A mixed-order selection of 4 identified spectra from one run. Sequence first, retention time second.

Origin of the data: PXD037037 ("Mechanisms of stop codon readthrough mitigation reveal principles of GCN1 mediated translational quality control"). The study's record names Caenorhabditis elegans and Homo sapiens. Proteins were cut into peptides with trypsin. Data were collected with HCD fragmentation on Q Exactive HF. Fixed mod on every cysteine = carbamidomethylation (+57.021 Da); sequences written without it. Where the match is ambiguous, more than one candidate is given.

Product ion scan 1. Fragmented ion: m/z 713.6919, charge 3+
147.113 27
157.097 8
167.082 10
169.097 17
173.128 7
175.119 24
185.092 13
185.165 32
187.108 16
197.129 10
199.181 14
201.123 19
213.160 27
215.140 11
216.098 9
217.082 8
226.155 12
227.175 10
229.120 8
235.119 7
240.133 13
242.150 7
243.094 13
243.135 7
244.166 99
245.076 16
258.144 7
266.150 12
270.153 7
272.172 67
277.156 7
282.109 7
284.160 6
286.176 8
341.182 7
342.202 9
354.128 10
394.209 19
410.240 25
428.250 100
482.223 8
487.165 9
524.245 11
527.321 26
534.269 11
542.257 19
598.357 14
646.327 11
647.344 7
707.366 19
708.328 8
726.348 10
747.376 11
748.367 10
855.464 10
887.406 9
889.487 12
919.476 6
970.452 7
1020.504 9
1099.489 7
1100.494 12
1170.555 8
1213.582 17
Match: PAASSQPSPPAQMYQAPSVPK
Match confidence: 99%
Assignments:
y1 147.113
b2 169.097
y2-H2O 226.155
b3 240.133
y2 244.166
int(PPA) 266.150
int(PSV) 284.160
int(PPAQ) 394.209
b6-H2O 524.245
y5 527.321
b6 542.257
y6 598.357
y13^2+ 707.366
b8-H2O 708.328
b8 726.348
y8 889.487
tR = 91.1 min

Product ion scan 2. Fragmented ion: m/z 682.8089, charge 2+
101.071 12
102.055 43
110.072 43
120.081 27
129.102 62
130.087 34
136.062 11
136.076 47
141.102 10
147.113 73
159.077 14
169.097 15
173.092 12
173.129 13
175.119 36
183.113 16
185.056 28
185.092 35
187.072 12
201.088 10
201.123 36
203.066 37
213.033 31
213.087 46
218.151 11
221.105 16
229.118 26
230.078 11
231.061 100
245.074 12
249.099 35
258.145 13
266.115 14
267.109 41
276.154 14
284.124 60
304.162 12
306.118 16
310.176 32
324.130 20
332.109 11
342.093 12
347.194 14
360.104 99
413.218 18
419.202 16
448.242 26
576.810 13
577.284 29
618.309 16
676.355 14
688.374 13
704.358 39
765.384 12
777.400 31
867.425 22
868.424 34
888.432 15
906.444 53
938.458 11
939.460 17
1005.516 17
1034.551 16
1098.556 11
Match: DDEVETVETAEK
Match confidence: 99%
Assignments:
Imm-E 102.055
y1-H2O 129.102
y1-NH3 130.087
y1 147.113
a2 203.066
b2 231.061
y2-H2O 258.145
y2 276.154
a3 332.109
b3-H2O 342.093
y3 347.194
b3 360.104
y4 448.242
y5 577.284
y6 676.355
y7 777.400
y8-H2O 888.432
y8 906.444
y9 1005.516
tR = 52.6 min

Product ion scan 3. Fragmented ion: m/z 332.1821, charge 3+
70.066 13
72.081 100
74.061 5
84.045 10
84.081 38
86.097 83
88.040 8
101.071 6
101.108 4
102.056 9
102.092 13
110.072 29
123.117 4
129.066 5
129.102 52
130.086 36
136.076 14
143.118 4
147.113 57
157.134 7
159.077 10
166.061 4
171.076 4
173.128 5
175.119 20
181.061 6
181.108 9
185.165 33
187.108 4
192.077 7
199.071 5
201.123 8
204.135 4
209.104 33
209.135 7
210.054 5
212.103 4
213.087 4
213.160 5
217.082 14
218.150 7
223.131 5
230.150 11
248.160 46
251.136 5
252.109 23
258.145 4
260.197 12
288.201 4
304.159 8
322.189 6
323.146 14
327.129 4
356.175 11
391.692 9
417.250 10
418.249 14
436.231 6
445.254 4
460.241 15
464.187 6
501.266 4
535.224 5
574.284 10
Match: VIAHNPDTK
Match confidence: 99%
Assignments:
Imm-P 70.066
Imm-V 72.081
y1^2+ 74.061
Imm-K-NH3 84.081
Imm-L/I 86.097
Imm-D 88.040
Imm-K 101.108
Imm-H 110.072
y1-H2O 129.102
y1-NH3 130.086
y1 147.113
int(AH-CO) 181.108
a2 185.165
int(DT-H2O) 199.071
int(AH) 209.104
int(NP) 212.103
int(PD) 213.087
b2 213.160
int(DT) 217.082
y2-H2O 230.150
y2 248.160
int(HN) 252.109
int(IAH) 322.189
int(AHN) 323.146
int(NPD) 327.129
y6^2+ 356.175
y7^2+ 391.692
int(IAHN) 436.231
y4 460.241
int(HNPD) 464.187
y5 574.284
tR = 12.9 min

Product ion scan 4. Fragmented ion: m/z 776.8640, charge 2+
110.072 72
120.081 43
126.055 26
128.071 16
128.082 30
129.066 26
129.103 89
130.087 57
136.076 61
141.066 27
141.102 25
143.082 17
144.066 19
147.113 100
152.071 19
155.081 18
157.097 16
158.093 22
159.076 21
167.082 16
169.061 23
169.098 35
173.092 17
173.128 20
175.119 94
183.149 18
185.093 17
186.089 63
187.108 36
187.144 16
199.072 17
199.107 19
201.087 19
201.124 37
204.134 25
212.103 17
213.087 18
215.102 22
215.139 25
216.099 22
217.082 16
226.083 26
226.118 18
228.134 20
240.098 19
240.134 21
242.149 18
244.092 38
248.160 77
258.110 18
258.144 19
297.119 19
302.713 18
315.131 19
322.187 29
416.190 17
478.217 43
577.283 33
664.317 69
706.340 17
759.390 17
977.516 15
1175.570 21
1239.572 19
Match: ANQDM[+15.9949]SLLSVDDTK
Match confidence: 99%
Assignments:
y1-H2O 129.103
y1-NH3 130.087
y1 147.113
a2 158.093
b2-NH3 169.061
b2 186.089
y2 248.160
b3-NH3 297.119
y4 478.217
y5 577.283
y6 664.317
y7-H2O 759.390
y9 977.516
y11 1239.572
tR = 74.5 min